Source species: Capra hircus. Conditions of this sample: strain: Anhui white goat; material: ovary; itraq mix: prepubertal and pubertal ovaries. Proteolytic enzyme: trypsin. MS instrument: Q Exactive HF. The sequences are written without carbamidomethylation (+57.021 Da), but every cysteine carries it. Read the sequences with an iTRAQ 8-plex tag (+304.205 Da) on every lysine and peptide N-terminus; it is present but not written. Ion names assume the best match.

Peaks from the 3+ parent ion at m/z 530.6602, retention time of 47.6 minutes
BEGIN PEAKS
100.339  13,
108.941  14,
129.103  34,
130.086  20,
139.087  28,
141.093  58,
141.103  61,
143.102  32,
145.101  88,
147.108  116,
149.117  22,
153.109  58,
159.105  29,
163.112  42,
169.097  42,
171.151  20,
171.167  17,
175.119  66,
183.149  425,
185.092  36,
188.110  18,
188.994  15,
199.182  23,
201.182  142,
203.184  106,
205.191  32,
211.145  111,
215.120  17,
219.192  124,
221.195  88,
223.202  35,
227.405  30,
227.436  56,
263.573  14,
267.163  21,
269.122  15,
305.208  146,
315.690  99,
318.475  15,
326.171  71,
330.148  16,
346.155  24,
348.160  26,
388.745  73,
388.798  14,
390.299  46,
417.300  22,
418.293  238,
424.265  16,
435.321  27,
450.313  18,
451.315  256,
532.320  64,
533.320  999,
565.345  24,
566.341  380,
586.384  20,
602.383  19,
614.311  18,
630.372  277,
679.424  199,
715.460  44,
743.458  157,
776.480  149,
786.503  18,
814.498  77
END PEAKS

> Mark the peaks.
ion	m/z
int AP-CO	141.103
int AP	169.097
int PL-CO	183.149
int PL	211.145
intact tag	305.208
int DPL	326.171
y4++	388.745
a1	390.299
b1	418.293
y5++	424.265
y1	451.315
b2	533.320
y2	566.341
a3	602.383
b3	630.372
y3	679.424
a4	715.460
b4	743.458
y4	776.480
a5	786.503
b5	814.498

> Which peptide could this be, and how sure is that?
IDPLAPLDK (firm)

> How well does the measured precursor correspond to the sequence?
Theoretical m/z = 530.6623, thus error = -3.9 ppm.

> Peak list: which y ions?
y1, y2, y3, y4 and y5.

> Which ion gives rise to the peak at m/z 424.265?
At m/z 424.265 the ion is y5++, which denotes the last 5 residues (APLDK), charge 2+.

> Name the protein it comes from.
S-(hydroxymethyl)glutathione dehydrogenase (A0A8C2P170), residues 182 to 190; it is shared, with other genes numbering 2.